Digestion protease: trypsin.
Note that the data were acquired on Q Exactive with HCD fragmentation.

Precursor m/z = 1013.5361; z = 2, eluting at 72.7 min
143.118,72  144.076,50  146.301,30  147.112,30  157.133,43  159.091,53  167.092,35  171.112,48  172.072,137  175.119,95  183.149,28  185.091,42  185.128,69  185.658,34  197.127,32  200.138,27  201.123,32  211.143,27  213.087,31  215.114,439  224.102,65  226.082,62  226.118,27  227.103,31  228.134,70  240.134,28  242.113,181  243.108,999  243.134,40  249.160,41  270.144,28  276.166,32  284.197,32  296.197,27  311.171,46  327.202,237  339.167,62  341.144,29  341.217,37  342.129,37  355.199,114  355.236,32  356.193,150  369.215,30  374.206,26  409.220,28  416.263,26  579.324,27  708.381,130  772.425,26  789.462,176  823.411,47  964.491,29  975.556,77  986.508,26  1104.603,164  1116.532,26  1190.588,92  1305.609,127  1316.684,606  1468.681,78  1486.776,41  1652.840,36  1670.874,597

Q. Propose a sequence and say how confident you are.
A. [Carbamidomethyl]-NAIPSGIPDESVPLYLQR - 0.90

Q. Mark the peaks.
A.
143.118,internal GI-28
144.076,a(1)
157.133,internal AI-28
171.112,internal GI
172.072,b(1)
175.119,y(1)
183.149,internal IP-28
185.091,internal PS
185.128,internal AI
197.127,internal VP
211.143,internal IP
213.087,internal PD
215.114,a(2)
224.102,internal PSG-18
226.082,b(2)-17
242.113,internal PSG
243.108,b(2)
339.167,b(3)-17
342.129,internal PDE
355.199,internal IPSG
356.193,b(3)
369.215,internal AIPS
374.206,internal PLY
416.263,y(3)
579.324,y(4)
789.462,y(6)
975.556,y(8)
1104.603,y(9)
1316.684,y(11)
1486.776,y(13)
1670.874,y(15)

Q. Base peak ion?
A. m/z 243.108 is identified as b(2), representing the first 2 residues (NA), charge 1+.

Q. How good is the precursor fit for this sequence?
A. Calculated m/z 1013.5338 implies an error of +2.2 ppm.

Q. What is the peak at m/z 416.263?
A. m/z 416.263 is due to y(3), that is, the last 3 residues (LQR), charge 1+.